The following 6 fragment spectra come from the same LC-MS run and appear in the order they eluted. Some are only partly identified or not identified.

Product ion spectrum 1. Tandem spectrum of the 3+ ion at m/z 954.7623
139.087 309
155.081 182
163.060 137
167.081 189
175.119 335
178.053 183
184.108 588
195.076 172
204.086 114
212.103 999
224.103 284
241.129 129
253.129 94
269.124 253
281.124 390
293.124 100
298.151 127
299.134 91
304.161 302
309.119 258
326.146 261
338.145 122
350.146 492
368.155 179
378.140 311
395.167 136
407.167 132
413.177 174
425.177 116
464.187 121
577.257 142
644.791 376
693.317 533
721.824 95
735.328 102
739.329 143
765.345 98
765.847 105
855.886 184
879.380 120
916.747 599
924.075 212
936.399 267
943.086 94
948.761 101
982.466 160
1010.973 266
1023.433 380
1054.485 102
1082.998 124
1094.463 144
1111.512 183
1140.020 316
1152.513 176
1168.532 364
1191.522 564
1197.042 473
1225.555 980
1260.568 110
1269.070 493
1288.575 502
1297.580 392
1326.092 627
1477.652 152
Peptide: [+57.0215]-GPGGSGGGGGGSGPRPGGGGPPPASGGSSAGSEER, possible
Neutral mass: 2861.265 Da
Interpreted peaks: 155.081 is int. PG, 175.119 is y1, 184.108 is a2, 212.103 is b2, 241.129 is a3, 269.124 is b3, 298.151 is a4, 299.134 is int. PGGS, 304.161 is y2, 326.146 is b4, 395.167 is b5-H2O, 413.177 is b5, 577.257 is y5, 644.791 is y14++, 693.317 is y15++, 721.824 is y16++, 735.328 is y7, 739.329 is b20++, 855.886 is y20++, 879.380 is y9, 916.747 is y34+++, 936.399 is y10, 948.761 is parent-H2O+++, 982.466 is y22++, 1010.973 is y23++, 1023.433 is y11, 1054.485 is y24++, 1082.998 is y25++, 1094.463 is y12, 1111.512 is y26++, 1140.020 is y27++, 1152.513 is b15, 1168.532 is y28++, 1191.522 is y13, 1197.042 is y29++, 1225.555 is y30++, 1260.568 is y31-NH3++, 1269.070 is y31++, 1288.575 is y14, 1297.580 is y32++, 1326.092 is y33++, 1477.652 is b20

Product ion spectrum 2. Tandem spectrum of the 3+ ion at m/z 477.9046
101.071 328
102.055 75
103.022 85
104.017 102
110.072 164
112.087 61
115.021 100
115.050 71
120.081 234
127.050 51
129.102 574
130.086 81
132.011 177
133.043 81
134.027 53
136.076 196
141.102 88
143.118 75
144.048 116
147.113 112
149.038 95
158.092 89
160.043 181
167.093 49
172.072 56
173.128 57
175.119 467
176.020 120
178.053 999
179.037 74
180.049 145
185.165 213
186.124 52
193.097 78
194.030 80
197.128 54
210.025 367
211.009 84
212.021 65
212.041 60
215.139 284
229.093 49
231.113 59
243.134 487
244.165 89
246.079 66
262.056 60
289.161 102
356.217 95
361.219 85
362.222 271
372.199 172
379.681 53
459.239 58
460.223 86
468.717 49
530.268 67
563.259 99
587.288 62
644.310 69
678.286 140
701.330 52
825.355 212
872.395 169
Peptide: GGGGGGGGRTASGGRGGR with an M+1 precursor, likely
Neutral mass: 1430.692 Da (M+1 peak)
Interpreted peaks: 112.087 is imm. R-NH3, 115.050 is b2, 158.092 is y1-NH3, 172.072 is b3, 175.119 is y1, 229.093 is b4, 243.134 is y5-NH3++, 289.161 is y3, 563.259 is b15-NH3++, 872.395 is b12

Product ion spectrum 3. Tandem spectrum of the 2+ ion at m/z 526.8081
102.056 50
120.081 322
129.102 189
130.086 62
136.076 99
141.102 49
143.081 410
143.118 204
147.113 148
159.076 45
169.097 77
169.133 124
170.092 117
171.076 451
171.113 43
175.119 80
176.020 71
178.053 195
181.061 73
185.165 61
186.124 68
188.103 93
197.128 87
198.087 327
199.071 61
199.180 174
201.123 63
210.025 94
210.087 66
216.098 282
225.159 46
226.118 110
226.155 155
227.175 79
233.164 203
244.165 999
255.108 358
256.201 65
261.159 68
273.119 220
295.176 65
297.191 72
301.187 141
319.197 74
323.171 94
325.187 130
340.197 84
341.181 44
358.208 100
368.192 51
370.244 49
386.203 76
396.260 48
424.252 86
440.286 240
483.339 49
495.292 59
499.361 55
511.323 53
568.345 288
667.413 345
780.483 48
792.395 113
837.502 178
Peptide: [+57.0215]-GTGIVGAPVPK, likely
Neutral mass: 1051.602 Da
Interpreted peaks: 129.102 is y1-H2O, 130.086 is y1-NH3, 147.113 is y1, 188.103 is a2, 198.087 is b2-H2O, 216.098 is b2, 226.118 is int. GAP, 226.155 is y2-H2O, 244.165 is y2, 255.108 is b3-H2O, 273.119 is b3, 325.187 is int. VGAP, 358.208 is a4, 368.192 is b4-H2O, 386.203 is b4, 440.286 is y4, 511.323 is y5, 568.345 is y6, 667.413 is y7

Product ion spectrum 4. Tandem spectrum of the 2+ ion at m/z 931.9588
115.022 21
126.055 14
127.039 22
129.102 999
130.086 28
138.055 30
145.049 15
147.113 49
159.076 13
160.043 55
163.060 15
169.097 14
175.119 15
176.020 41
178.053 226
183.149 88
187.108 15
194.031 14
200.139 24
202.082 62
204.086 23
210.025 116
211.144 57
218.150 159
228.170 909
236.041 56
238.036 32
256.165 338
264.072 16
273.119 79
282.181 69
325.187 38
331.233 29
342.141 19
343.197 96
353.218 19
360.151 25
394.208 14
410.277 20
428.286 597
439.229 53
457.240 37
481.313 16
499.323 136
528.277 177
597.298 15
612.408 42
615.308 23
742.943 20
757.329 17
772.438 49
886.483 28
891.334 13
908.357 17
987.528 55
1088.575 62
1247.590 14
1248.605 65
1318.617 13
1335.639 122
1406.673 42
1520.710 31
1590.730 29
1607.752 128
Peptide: [+57.0215]-VVSNASC[+57.0215]TTNC[+57.0215]LAPLAK, likely
Neutral mass: 1861.903 Da
Interpreted peaks: 129.102 is a1, 130.086 is y1-NH3, 147.113 is y1, 159.076 is int. AS, 169.097 is int. AP, 183.149 is int. PL-CO, 187.108 is int. VS, 200.139 is y2-H2O, 202.082 is int. SN, 211.144 is int. PL, 218.150 is y2, 228.170 is a2, 256.165 is b2, 273.119 is int. SNA, 282.181 is int. LAP, 325.187 is b3-H2O, 331.233 is y3, 343.197 is b3, 353.218 is int. APLA, 360.151 is int. SNAS, 410.277 is y4-H2O, 428.286 is y4, 439.229 is b4-H2O, 457.240 is b4, 499.323 is y5, 528.277 is b5, 597.298 is b6-H2O, 612.408 is y6, 615.308 is b6, 757.329 is b7-H2O, 772.438 is y7, 886.483 is y8, 987.528 is y9, 1088.575 is y10, 1248.605 is y11, 1318.617 is y12-NH3, 1335.639 is y12, 1406.673 is y13, 1520.710 is y14, 1590.730 is y15-NH3, 1607.752 is y15

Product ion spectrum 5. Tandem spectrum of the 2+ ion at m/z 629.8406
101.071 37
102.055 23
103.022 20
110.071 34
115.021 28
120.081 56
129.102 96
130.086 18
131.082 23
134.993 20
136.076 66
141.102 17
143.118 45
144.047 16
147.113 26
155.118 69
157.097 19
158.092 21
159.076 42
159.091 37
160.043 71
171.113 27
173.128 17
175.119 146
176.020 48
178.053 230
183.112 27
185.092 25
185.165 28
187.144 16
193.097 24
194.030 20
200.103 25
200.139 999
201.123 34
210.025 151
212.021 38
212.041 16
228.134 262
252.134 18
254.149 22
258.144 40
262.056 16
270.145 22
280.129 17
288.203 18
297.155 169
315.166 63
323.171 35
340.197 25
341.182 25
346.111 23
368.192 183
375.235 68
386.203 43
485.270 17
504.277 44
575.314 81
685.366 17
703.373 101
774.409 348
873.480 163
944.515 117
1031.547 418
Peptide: [+57.0215]-GLSAVAQAESLR, likely
Neutral mass: 1257.667 Da
Interpreted peaks: 101.071 is imm. Q, 102.055 is imm. E, 131.082 is int. SA-CO, 143.118 is int. AV-CO, 158.092 is y1-NH3, 159.076 is int. SA, 171.113 is int. AV, 173.128 is int. LS-CO, 175.119 is y1, 183.112 is int. LS-H2O, 200.103 is int. AQ, 200.139 is a2, 201.123 is int. LS, 228.134 is b2, 258.144 is int. SAV, 288.203 is y2, 297.155 is b3-H2O, 315.166 is b3, 368.192 is b4-H2O, 375.235 is y3, 386.203 is b4, 485.270 is b5, 504.277 is y4, 575.314 is y5, 685.366 is y6-H2O, 703.373 is y6, 774.409 is y7, 873.480 is y8, 944.515 is y9, 1031.547 is y10

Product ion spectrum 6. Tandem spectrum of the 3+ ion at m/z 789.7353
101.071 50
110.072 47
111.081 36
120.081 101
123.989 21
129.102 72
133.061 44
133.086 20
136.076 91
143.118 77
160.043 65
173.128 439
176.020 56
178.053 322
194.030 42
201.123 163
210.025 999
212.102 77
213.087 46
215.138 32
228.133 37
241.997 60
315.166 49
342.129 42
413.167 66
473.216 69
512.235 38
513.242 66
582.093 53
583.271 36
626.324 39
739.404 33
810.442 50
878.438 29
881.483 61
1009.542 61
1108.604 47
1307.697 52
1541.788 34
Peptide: SINPDEAVAYGAAVQAAILH[+57.0215]GDK, likely; alternatively SINPDEAVAYGAAVQAAILHGD[+57.0215]K, unlikely
Neutral mass: 2366.184 Da
Interpreted peaks, taking the likeliest candidate: 101.071 is imm. Q, 110.072 is imm. H, 129.102 is y1-H2O, 136.076 is imm. Y, 173.128 is a2, 201.123 is b2, 315.166 is b3, 342.129 is int. PDE, 413.167 is int. PDEA, 512.235 is int. PDEAV, 513.242 is y4, 583.271 is int. PDEAVA, 626.324 is y5, 739.404 is y6, 810.442 is y7, 881.483 is y8, 1009.542 is y9, 1108.604 is y10, 1307.697 is y13, 1541.788 is y15

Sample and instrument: Organism(s): Macrostomum lignano. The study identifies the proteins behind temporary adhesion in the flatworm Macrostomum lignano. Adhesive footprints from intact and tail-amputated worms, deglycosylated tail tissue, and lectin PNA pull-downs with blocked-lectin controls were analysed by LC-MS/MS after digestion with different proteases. The sample: strain: DV1; material: adhesive footprints. The sample was digested using trypsin. Mass spectrometer: Q Exactive. Fragmentation method: HCD.